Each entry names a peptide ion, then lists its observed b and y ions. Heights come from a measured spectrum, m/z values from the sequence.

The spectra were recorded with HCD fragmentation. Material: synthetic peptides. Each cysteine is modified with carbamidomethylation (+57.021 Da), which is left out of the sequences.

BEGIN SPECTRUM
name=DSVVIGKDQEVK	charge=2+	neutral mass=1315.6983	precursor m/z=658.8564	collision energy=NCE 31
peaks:
803.426  1.000 = y7+
916.510  0.835 = y8+
302.135  0.738 = b3+
401.203  0.656 = b4+
1015.578  0.391 = y9+
508.293  0.332 = y9++
147.113  0.246 = y1+
246.181  0.229 = y2+
557.827  0.188 = y10++
458.759  0.162 = y8++
618.309  0.139 = y5+
203.066  0.136 = b2+
1071.532  0.127 = b10+
503.282  0.121 = y4+
746.404  0.115 = y6+
514.287  0.102 = b5+
814.430  0.094 = b8+
402.217  0.091 = y7++
601.343  0.081 = y11++
942.489  0.044 = b9+
1170.600  0.038 = b11+
END SPECTRUM

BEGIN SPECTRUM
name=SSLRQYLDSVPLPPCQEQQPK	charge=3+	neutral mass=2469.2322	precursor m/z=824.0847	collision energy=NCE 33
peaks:
1014.467  1.000 = y8+
507.737  0.978 = y8++
1224.604  0.586 = y10+
1246.643  0.381 = b11+
244.166  0.197 = y2+
556.264  0.136 = y9++
1148.591  0.114 = y19++
917.415  0.113 = y7+
757.384  0.108 = y6+
612.806  0.100 = y10++
963.489  0.089 = b8+
1456.779  0.080 = b13+
500.283  0.070 = y4+
629.325  0.060 = y5+
1111.520  0.058 = y9+
1050.521  0.049 = b9+
147.113  0.047 = y1+
372.224  0.042 = y3+
1149.590  0.033 = b10+
623.825  0.028 = b11++
459.211  0.024 = y7++
525.764  0.017 = b9++
END SPECTRUM

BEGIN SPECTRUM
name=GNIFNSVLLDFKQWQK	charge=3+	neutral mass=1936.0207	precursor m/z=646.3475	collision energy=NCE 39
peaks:
172.072  1.000 = b2+
979.500  0.395 = y7+
1092.584  0.329 = y8+
1205.668  0.311 = y9+
864.473  0.264 = y6+
461.251  0.252 = y3+
147.113  0.235 = y1+
589.309  0.210 = y4+
285.156  0.172 = b3+
717.404  0.151 = y5+
603.338  0.109 = y9++
275.171  0.079 = y2+
546.795  0.079 = y8++
1304.736  0.054 = y10+
826.943  0.047 = y13++
753.409  0.047 = y12++
432.740  0.034 = y6++
END SPECTRUM

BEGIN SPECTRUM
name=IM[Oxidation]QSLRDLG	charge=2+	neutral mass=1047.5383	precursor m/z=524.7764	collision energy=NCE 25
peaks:
788.426  1.000 = y7+
468.234  0.331 = y8++
261.127  0.313 = b2+
430.718  0.292 = b7++
487.260  0.274 = b8++
660.367  0.259 = y6+
935.461  0.183 = y8+
860.429  0.093 = b7+
389.185  0.084 = b3+
573.336  0.082 = y5+
460.251  0.074 = y4+
189.123  0.037 = y2+
476.217  0.030 = b4+
745.403  0.030 = b6+
394.717  0.014 = y7++
589.301  0.014 = b5+
END SPECTRUM

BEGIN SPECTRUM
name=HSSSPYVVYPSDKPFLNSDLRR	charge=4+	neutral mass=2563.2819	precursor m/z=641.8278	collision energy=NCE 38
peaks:
772.913  1.000 = y13++
623.357  0.925 = y10++
659.278  0.732 = b6+
758.347  0.620 = b7+
559.309  0.429 = y9++
175.119  0.318 = y1+
399.162  0.301 = b4+
724.386  0.259 = y12++
857.415  0.241 = b8+
854.444  0.225 = y14++
515.611  0.207 = y13+++
225.098  0.151 = b2+
444.304  0.151 = y3+
903.979  0.128 = y15++
680.870  0.107 = y11++
222.656  0.087 = y3++
379.677  0.082 = b7++
1117.611  0.081 = y9+
248.611  0.071 = b5++
330.143  0.071 = b6++
496.215  0.057 = b5+
429.211  0.056 = b8++
483.260  0.042 = y12+++
510.783  0.035 = y8++
569.965  0.032 = y14+++
646.363  0.025 = y5+
873.490  0.023 = y7+
953.513  0.020 = y16++
312.130  0.018 = b3+
437.249  0.016 = y7++
331.220  0.014 = y2+
END SPECTRUM

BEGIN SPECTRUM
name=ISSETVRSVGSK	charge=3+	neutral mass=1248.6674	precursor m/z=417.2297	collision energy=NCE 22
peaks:
568.799  1.000 = y11++
525.283  0.423 = y10++
201.123  0.060 = b2+
481.767  0.018 = y9++
291.166  0.008 = y3+
147.113  0.007 = y1+
833.484  0.004 = y8+
234.145  0.004 = y2+
552.288  0.003 = b11++
END SPECTRUM